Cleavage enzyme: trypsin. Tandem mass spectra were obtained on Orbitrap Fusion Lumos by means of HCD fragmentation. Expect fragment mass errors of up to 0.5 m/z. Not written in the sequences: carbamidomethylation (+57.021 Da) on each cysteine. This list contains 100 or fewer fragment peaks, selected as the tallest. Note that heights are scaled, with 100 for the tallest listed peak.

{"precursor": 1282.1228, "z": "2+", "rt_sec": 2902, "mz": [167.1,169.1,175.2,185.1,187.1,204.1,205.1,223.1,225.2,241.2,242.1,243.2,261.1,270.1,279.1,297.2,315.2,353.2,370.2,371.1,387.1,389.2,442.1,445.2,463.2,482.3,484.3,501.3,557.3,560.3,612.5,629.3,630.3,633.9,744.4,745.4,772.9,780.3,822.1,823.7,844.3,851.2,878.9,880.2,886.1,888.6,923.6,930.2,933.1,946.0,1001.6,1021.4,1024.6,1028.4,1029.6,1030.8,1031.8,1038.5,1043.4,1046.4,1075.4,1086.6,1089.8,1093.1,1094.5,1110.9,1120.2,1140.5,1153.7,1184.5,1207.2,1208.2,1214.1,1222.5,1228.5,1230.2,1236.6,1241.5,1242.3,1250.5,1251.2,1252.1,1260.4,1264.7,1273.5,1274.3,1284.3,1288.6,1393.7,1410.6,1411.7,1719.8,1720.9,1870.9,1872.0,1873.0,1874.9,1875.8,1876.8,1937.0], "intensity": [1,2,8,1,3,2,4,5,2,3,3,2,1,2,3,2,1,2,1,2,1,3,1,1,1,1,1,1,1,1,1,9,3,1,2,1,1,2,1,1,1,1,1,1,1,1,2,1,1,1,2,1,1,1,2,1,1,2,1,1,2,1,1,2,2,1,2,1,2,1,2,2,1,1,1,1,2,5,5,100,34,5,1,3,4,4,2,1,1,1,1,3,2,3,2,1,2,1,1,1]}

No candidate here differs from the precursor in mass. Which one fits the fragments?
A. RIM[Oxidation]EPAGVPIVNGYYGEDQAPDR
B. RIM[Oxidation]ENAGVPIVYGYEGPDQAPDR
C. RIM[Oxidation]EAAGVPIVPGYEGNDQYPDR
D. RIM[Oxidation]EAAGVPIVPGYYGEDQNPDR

RIM[Oxidation]EAAGVPIVPGYYGEDQNPDR, listed as D. Compare the matched b and y ions: 3 for A, 4 for B, 12 for C and 16 for D.

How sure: very high, 99%
Peak annotations: 175.2 y1, 629.3 y5, 1719.8 y15, 1153.7 b11, 242.1 a2, 389.2 a3, 630.3 y5 iso1, 1720.9 y15 iso1